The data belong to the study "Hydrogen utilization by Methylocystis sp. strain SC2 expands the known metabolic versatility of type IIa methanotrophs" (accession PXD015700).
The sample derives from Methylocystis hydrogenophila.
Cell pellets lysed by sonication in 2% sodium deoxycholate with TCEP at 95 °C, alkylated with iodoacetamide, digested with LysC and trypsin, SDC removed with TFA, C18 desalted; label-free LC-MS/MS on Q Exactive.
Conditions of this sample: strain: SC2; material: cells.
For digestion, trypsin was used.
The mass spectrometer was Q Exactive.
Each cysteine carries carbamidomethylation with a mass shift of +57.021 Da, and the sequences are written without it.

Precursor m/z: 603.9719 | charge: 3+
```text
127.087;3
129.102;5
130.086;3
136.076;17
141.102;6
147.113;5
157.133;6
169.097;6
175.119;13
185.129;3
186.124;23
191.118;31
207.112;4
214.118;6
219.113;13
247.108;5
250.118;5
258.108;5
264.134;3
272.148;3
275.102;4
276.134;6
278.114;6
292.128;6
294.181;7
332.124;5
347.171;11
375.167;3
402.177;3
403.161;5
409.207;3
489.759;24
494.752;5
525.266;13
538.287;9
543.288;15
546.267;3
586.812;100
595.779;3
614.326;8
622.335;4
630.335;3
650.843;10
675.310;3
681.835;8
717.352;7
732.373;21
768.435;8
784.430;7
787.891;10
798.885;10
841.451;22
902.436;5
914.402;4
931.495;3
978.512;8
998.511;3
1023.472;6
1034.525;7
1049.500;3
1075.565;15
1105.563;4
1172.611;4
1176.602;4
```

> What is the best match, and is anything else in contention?
AFQYGAPPHGGIAPGVDR
ID confidence: 99%
Alternatives: none in contention

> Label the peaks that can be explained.
175.119  y1
543.288  y5
272.148  y5(2+)
614.326  y6
784.430  y8
841.451  y9
978.512  y10
489.759  y10(2+)
1075.565  y11
538.287  y11(2+)
1172.611  y12
586.812  y12(2+)
622.335  y13(2+)
650.843  y14(2+)
732.373  y15(2+)
219.113  b2
347.171  b3
787.891  y16-NH3(2+)
191.118  a2
141.102  int(AP-CO)
157.133  int(IA-CO)
169.097  int(AP)
185.129  int(IA)
264.134  int(QY-CO)
276.134  int(FQ)
292.128  int(QY)
136.076  Y immonium
Further peaks fit a co-eluting peptide: GTFNLEHDFK (2+, m/z 604.29): y1 147.113, y2 294.181, y3 409.207, y4 546.267, y5 675.310, y7 902.436, b8 914.402, y8 1049.500